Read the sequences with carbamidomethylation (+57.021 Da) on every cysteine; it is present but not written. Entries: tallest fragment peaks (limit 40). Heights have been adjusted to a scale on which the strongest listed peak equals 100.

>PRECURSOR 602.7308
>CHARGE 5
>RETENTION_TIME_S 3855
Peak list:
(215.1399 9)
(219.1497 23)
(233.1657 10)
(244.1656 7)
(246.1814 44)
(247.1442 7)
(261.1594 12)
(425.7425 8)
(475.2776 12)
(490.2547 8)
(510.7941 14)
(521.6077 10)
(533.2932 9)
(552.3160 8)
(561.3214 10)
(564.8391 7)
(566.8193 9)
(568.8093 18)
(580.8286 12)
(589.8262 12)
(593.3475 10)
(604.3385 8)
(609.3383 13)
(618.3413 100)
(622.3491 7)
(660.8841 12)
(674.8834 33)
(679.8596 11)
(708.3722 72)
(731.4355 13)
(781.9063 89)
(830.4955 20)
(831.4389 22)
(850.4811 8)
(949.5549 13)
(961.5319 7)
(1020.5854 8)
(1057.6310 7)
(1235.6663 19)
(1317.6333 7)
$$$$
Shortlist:
1. KATLHDIAVATGGIVFGDDANIVKLEDVK, probability 99%
Modifications: none; Elemental formula: C134H221N35O43; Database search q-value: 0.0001; Organism: Psylliodes chrysocephalus; Order not fixed by the main ion series: K1-A8, N21-I22, K24-L25, E26-D27, V28-K29
What each peak is: y2 +VK = 246.18, y4 +ED = 490.25, y6 +KL = 731.44, y7 +V = 830.50, y9 +NI = 1057.63, y10^2 +A = 564.84, y11^2 +D = 622.35, y12^2 +D = 679.86, y13^2 +G = 708.37, y14^2 +F = 781.91, y14^3 = 521.61, y15^2 +V = 831.44, b8 = 850.48, b8^2 = 425.74, b9 +V = 949.55, b9^2 = 475.28, b10 +A = 1020.59, b10^2 = 510.79, b11^2 +T = 561.32, b12^2 +G = 589.83, b13 +G = 1235.67, b13^2 = 618.34, b14^2 +I = 674.88, b11-H2O^2 = 552.32, b12-H2O^2 = 580.83, b13-H2O^2 = 609.34, int(TL) = 215.14, int(VF-CO) = 219.15, int(VF) = 247.14

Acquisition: Species: Psylliodes chrysocephalus. Experimental condition: material: whole body, adult females (pool of 4). Cleavage enzyme: trypsin. Which instrument and fragmentation? Q Exactive and HCD.